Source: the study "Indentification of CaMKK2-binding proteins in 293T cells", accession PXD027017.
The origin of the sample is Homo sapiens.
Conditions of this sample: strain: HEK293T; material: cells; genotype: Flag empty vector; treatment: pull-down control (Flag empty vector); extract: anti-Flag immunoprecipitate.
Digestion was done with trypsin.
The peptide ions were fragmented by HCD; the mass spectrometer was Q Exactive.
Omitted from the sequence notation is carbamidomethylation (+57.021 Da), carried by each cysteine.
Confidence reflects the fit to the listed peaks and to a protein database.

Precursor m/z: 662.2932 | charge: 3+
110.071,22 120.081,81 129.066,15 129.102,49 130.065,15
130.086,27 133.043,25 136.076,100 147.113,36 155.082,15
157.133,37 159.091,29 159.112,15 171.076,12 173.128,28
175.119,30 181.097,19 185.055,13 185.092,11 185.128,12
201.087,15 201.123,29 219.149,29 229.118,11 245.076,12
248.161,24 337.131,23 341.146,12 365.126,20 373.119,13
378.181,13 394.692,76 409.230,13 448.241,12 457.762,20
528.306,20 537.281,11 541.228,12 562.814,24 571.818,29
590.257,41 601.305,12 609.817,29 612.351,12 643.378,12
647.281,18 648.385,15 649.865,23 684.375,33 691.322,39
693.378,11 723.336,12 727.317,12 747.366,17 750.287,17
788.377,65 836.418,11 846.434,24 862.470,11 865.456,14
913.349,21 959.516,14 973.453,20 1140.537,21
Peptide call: not identified
Observed mass: 1983.858 Da